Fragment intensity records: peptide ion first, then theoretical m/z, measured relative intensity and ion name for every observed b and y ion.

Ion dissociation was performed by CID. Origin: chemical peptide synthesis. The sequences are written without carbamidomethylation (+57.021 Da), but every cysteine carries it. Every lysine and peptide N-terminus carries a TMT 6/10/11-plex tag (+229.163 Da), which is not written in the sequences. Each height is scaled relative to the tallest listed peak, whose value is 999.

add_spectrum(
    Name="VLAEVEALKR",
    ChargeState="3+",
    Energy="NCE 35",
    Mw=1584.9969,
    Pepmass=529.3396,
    mass_to_charge=[358.7527, 472.8082, 706.4499, 642.4024, 716.4980, 629.3900, 870.5134, 329.2386, 741.4708, 175.1190, 513.3598, 442.3227, 572.8480, 941.5505, 423.2740, 537.3295, 845.5406, 266.6920, 323.2341, 645.4609, 944.6090, 1054.6345, 1073.6516],
    intensity=[999, 839, 579, 559, 430, 290, 260, 140, 120, 100, 100, 90, 80, 50, 40, 20, 20, 10, 10, 10, 10, 10, 10],
    assignment=["y4(2+)", "y6(2+)", "b9(2+)", "b4", "y4", "y9(2+)", "b6", "b1", "b5", "y1", "b3", "b2", "y8(2+)", "b7", "y5(2+)", "y7(2+)", "y5", "y2(2+)", "y3(2+)", "y3", "y6", "b8", "y7"]
)

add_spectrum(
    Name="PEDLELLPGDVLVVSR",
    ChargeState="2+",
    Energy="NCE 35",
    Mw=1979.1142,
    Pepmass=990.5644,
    mass_to_charge=[941.5414, 1039.5873, 571.2925, 1409.8362, 926.5032, 672.4403, 813.4192, 1167.7096, 1308.6885, 1054.6255, 1296.7522, 1524.8632, 684.3766, 456.2656, 1806.0098, 471.2744, 1407.7568, 573.3719, 827.4565, 1193.6615, 422.7480, 460.2878, 787.4672, 1520.8409, 1619.9093, 1718.9778, 705.4218, 844.4887],
    intensity=[999, 949, 889, 819, 689, 649, 430, 390, 350, 310, 200, 180, 130, 110, 70, 60, 60, 30, 30, 30, 20, 20, 20, 20, 20, 20, 10, 10],
    assignment=["y9", "b7", "b3", "y13", "b6", "y6", "b5", "y11", "b10", "y10", "y12", "y14", "b4", "b2", "b15", "y9(2+)", "b11", "y5", "y15(2+)", "b9", "y8(2+)", "y4", "y7", "b12", "b13", "b14", "y13(2+)", "y8"]
)

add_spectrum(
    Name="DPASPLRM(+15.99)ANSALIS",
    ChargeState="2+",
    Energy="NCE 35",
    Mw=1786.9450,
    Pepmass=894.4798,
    mass_to_charge=[841.9585, 785.4164, 810.4559, 345.1971, 1443.7625, 728.8745, 697.3718, 600.3190, 722.3848, 693.3559, 1188.6405, 513.2870, 649.8398, 1275.6726, 604.3301, 966.5570, 1569.8257, 442.2499, 483.7821, 675.3672, 822.4026, 978.5037, 1298.6725, 1456.7416],
    intensity=[999, 849, 709, 460, 330, 170, 160, 60, 60, 50, 50, 40, 30, 30, 20, 20, 20, 10, 10, 10, 10, 10, 10, 10],
    assignment=["b14(2+)", "b13(2+)", "b6", "b1", "y14", "b12(2+)", "b5", "b4", "y14(2+)", "b11(2+)", "y11", "b3", "b10(2+)", "y12", "y6", "b7", "b13", "b2", "b7(2+)", "y7", "y8", "y9", "b10", "b12"]
)

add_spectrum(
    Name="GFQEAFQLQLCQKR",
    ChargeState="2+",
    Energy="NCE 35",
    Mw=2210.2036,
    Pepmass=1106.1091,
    mass_to_charge=[1520.8569, 1019.0532, 1037.5254, 691.3613, 1061.6088, 762.3984, 1449.8198, 1278.6680, 909.4668, 933.5501, 1174.6927, 1302.7513, 1150.6094, 820.4661, 760.9321, 1391.7521, 1649.8995, 562.3187, 889.4827, 963.0168, 434.2601, 660.4354, 1777.9580, 532.3768, 825.4534, 1551.7827, 1679.8413, 725.4135, 1925.0265, 587.8500, 651.8793],
    intensity=[999, 961, 905, 886, 811, 735, 698, 679, 641, 641, 603, 603, 565, 490, 471, 471, 434, 415, 283, 207, 189, 170, 170, 132, 132, 132, 132, 75, 75, 57, 38],
    assignment=["y10", "b13(2+)", "b7", "b4", "y6", "b5", "y9", "b9", "b6", "y5", "y7", "y8", "b8", "y4", "y10(2+)", "b10", "y11", "b3", "y12(2+)", "y13(2+)", "b2", "y3", "y12", "y2", "y11(2+)", "b11", "b12", "y9(2+)", "y13", "y7(2+)", "y8(2+)"]
)

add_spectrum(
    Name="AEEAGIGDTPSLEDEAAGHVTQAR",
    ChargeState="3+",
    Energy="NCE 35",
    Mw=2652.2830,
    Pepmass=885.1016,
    mass_to_charge=[768.4111, 1073.5312, 972.4836, 800.4351, 839.4482, 857.4566, 790.8868, 574.3307, 687.3511, 475.2623, 910.4854, 1240.0929, 1154.5549, 742.3604, 1204.5743, 1283.5974, 1039.5280, 559.2925, 630.3297, 927.4348, 520.2676, 1580.7664, 1614.7697, 577.7811, 698.8444, 1140.5450, 1257.6160, 1370.7001, 356.1985, 374.2146, 430.2499, 1012.4876, 1499.7427, 301.2073, 384.7092, 420.2278, 455.7463, 1048.0061, 1112.5275, 1396.6815, 1885.8865, 1942.9080, 898.9241, 1170.5840, 1483.7135, 1743.8123, 1814.8494],
    intensity=[999, 970, 852, 793, 646, 558, 529, 441, 441, 382, 353, 353, 323, 235, 235, 235, 206, 176, 176, 176, 147, 147, 147, 118, 118, 118, 118, 118, 88, 88, 88, 88, 88, 59, 59, 59, 59, 59, 59, 59, 59, 59, 29, 29, 29, 29, 29],
    assignment=["y7", "b9", "b8", "b6", "y8", "b7", "y15(2+)", "y5", "b5", "y4", "y9", "b23(2+)", "y11", "y14(2+)", "b22(2+)", "y12", "y10", "b3", "b4", "y18(2+)", "y10(2+)", "y15", "b14", "y11(2+)", "y13(2+)", "b21(2+)", "b11", "b12", "y6(2+)", "y3", "b2", "y20(2+)", "b13", "b1", "y7(2+)", "y8(2+)", "y9(2+)", "y21(2+)", "y22(2+)", "y13", "b17", "b18", "y17(2+)", "b10", "y14", "b15", "b16"]
)

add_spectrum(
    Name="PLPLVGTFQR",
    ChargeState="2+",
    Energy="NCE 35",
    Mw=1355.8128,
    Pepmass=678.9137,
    mass_to_charge=[917.5203, 440.3070, 650.4438, 749.5123, 907.5814, 608.3151, 1182.7084, 806.5338, 1030.6044, 707.3835, 1054.6498, 820.4676, 327.2230, 450.2459, 551.2936, 537.3598],
    intensity=[999, 440, 200, 190, 120, 110, 100, 80, 80, 70, 60, 30, 20, 20, 20, 10],
    assignment=["y8", "b2", "b4", "b5", "b7", "y5", "b9", "b6", "y9", "y6", "b8", "y7", "b1", "y3", "y4", "b3"]
)

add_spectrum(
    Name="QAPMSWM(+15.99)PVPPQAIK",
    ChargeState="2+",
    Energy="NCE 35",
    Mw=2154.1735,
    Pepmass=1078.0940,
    mass_to_charge=[882.5610, 1273.6271, 930.4705, 376.2757, 429.2659, 744.3912, 1779.9124, 489.3598, 560.3969, 785.5082, 1726.9222, 358.2288, 657.3591, 1225.7177, 688.4555, 815.4384, 899.4833, 981.6295, 863.9647, 1078.6823, 1411.7969, 1498.8290, 1595.7911, 1797.9594, 1174.5586, 1370.6798, 1666.8282],
    intensity=[999, 350, 160, 100, 80, 60, 60, 50, 50, 50, 50, 40, 40, 40, 30, 30, 30, 30, 20, 20, 20, 20, 20, 20, 10, 10, 10],
    assignment=["y6", "b9", "b6", "y1", "b2", "b5", "b14", "y2", "y3", "y5", "y13", "b1", "b4", "y9", "y4", "y12(2+)", "y14(2+)", "y7", "y13(2+)", "y8", "y10", "y11", "b12", "y14", "b8", "b10", "b13"]
)

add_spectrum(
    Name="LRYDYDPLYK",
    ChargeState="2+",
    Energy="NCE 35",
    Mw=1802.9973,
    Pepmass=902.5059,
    mass_to_charge=[749.4759, 1055.5359, 777.4457, 1027.5662, 539.3391, 376.2757, 1428.7361, 731.3824, 940.5090, 1265.6727, 499.3554, 652.4232, 864.5028, 1305.6565],
    intensity=[999, 939, 200, 120, 60, 50, 30, 20, 20, 20, 10, 10, 10, 10],
    assignment=["y4", "b6", "b4", "y6", "y2", "y1", "b9", "y9(2+)", "b5", "b8", "b2", "y3", "y5", "y8"]
)

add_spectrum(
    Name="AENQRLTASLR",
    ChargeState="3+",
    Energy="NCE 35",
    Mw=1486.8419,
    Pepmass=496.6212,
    mass_to_charge=[600.8303, 657.3724, 529.8069, 547.3198, 660.4039, 430.2499, 414.7299, 557.3143, 446.2722, 544.2928, 301.2073, 175.1190, 521.7958, 594.3282, 672.3514, 375.2350, 472.7854, 408.7561, 471.2719, 288.2030, 1200.6534],
    intensity=[999, 729, 410, 400, 400, 330, 320, 190, 180, 180, 170, 160, 140, 100, 80, 70, 70, 50, 50, 30, 10],
    assignment=["b9(2+)", "b10(2+)", "y9(2+)", "y5", "y6", "b2", "b5(2+)", "b8(2+)", "y4", "b3", "b1", "y1", "b7(2+)", "y10(2+)", "b4", "y3", "y8(2+)", "y7(2+)", "b6(2+)", "y2", "b9"]
)

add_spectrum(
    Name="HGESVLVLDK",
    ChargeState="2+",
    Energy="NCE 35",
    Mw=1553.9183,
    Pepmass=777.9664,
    mass_to_charge=[376.2757, 1179.6571, 604.3867, 951.5461, 553.2932, 852.4777, 1188.7037, 739.3936, 1002.6396, 703.4551, 491.3027, 816.5392, 1064.6301, 367.2291, 640.3252, 915.6076, 1131.6823, 458.3075, 424.2506, 566.3448, 370.2004, 476.2767, 590.3322, 594.8555],
    intensity=[999, 819, 480, 390, 380, 370, 370, 290, 270, 260, 220, 210, 200, 150, 150, 120, 50, 40, 30, 30, 20, 20, 20, 20],
    assignment=["y1", "b9", "y3", "b7", "b3", "b6", "y9", "b5", "y7", "y4", "y2", "y5", "b8", "b1", "b4", "y6", "y8", "y6(2+)", "b2", "y8(2+)", "b5(2+)", "b7(2+)", "b9(2+)", "y9(2+)"]
)

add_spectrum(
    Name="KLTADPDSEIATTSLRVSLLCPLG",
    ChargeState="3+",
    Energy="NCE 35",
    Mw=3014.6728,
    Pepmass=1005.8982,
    mass_to_charge=[1285.7439, 1365.7593, 1286.7356, 1229.2019, 1129.1438, 987.6239, 1172.6598, 494.3156, 446.2068, 764.9348, 800.4534, 1079.6096, 708.8976, 600.3555, 901.5010, 850.9772, 1214.6925, 759.4069, 801.5599, 872.5970, 945.0170, 1014.5765, 1127.6605, 1315.7402, 1416.7880, 286.1761, 587.4281, 672.3749, 858.4753, 908.9955, 966.5090, 1199.7036, 1487.8251, 643.8715, 865.4795],
    intensity=[999, 370, 280, 250, 160, 140, 140, 130, 90, 90, 90, 90, 70, 60, 60, 40, 40, 30, 30, 30, 30, 30, 30, 30, 30, 20, 20, 20, 20, 20, 20, 20, 20, 10, 10],
    assignment=["b20(2+)", "b21(2+)", "b8", "b19(2+)", "b17(2+)", "b5", "b18(2+)", "b5(2+)", "y4", "b10(2+)", "b11(2+)", "b16(2+)", "y13(2+)", "b7(2+)", "b13(2+)", "b12(2+)", "y11", "y7", "b3", "b4", "b14(2+)", "y9", "y10", "y12", "y13", "y3", "b1", "y6", "y8", "y17(2+)", "y18(2+)", "b7", "y14", "b8(2+)", "y16(2+)"]
)

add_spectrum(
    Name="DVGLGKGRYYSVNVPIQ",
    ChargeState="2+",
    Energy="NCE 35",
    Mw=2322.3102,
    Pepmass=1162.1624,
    mass_to_charge=[934.5251, 984.0594, 990.0674, 1089.1278, 1032.5857, 1967.1115, 877.5037, 1979.1276, 784.4535, 827.9695, 940.5332, 1085.6719, 357.2133, 855.4805, 1028.6505, 1295.6743, 1709.9536, 1754.0001, 1868.0431, 345.1971, 614.3711, 912.0225, 1238.6528, 1241.7731, 1567.8997, 1654.9318, 501.2870, 1823.0377, 1880.0592],
    intensity=[999, 679, 490, 260, 150, 100, 50, 50, 40, 40, 40, 40, 30, 30, 30, 30, 30, 30, 30, 20, 20, 20, 20, 20, 20, 20, 10, 10, 10],
    assignment=["b13(2+)", "b14(2+)", "y16(2+)", "b16(2+)", "b15(2+)", "b14", "b12(2+)", "y16", "b10(2+)", "b11(2+)", "y15(2+)", "b7", "y3", "y13(2+)", "b6", "y11", "y13", "b12", "b13", "b1", "b4", "y14(2+)", "y10", "b8", "b10", "b11", "b3", "y14", "y15"]
)

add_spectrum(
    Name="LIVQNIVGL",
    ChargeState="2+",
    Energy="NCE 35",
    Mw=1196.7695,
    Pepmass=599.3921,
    mass_to_charge=[456.3383, 910.5923, 288.1918, 797.5082, 1066.6823, 1009.6607, 555.4067, 683.4653, 742.4457, 189.1234, 515.3188, 643.3774],
    intensity=[999, 473, 140, 105, 88, 53, 35, 35, 35, 18, 18, 18],
    assignment=["b2", "b6", "y3", "b5", "b8", "b7", "b3", "b4", "y7", "y2", "y5", "y6"]
)

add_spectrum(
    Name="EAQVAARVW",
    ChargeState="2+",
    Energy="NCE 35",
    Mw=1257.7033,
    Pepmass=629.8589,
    mass_to_charge=[478.2798, 527.8140, 900.5050, 558.3085, 657.3769, 728.4140, 359.2128, 602.3409, 799.4511, 701.4093, 430.2499, 829.4679, 531.3038, 205.0972, 304.1656, 460.2667, 301.6741],
    intensity=[999, 280, 270, 220, 220, 180, 150, 150, 120, 110, 90, 90, 60, 30, 30, 30, 20],
    assignment=["b7(2+)", "b8(2+)", "y8", "b3", "b4", "b5", "b1", "y5", "b6", "y6", "b2", "y7", "y4", "y1", "y2", "y3", "y5(2+)"]
)